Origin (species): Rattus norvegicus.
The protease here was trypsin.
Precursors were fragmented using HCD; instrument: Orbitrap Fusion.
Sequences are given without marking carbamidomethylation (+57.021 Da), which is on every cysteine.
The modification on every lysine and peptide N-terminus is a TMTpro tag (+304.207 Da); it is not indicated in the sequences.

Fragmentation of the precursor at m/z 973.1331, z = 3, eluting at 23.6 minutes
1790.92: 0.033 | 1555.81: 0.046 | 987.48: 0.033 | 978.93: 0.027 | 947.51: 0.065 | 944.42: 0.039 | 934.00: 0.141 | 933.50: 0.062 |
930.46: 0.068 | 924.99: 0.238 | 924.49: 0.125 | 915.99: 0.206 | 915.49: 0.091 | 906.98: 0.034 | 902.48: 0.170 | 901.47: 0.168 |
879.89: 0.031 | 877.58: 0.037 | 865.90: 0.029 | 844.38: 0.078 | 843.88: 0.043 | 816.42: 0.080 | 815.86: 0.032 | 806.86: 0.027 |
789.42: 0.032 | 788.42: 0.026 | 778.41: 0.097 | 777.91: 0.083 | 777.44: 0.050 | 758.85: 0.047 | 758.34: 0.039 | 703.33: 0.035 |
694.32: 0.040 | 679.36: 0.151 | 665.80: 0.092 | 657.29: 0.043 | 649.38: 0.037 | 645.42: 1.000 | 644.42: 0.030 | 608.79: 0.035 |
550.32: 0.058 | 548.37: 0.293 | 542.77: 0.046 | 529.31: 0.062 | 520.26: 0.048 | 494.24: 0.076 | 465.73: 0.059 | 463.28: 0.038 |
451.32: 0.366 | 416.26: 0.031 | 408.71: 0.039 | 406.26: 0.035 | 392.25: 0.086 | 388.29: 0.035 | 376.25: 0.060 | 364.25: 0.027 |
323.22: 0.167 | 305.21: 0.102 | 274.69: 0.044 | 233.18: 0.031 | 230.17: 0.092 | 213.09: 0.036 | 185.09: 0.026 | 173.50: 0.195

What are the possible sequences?
ASSEHNGPMDGQNGAESSPDPPK
Posterior probability: 0.99

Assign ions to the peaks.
{"645.42": "y3", "451.32": "y1", "548.37": "y2", "323.22": "y3^2+", "679.36": "b4", "305.21": "whole tag", "665.80": "b10^2+", "816.42": "b5", "844.38": "b14^2+ M+1", "494.24": "b7^2+", "930.46": "b6", "376.25": "b1", "465.73": "b6^2+", "550.32": "b3", "758.85": "b12^2+ M+1", "542.77": "b8^2+", "274.69": "y2^2+", "657.29": "b10-NH3^2+", "843.88": "b14^2+", "694.32": "b11^2+", "408.71": "b5^2+", "758.34": "b12^2+", "463.28": "b2", "213.09": "PD internal", "987.48": "b7", "978.93": "b17-NH3^2+", "806.86": "b13-NH3^2+", "185.09": "SP internal", "788.42": "a5"}

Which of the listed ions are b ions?
b1, b2, b3, b4, b5, b6, b7, b8, b10, b11, b12 and b14.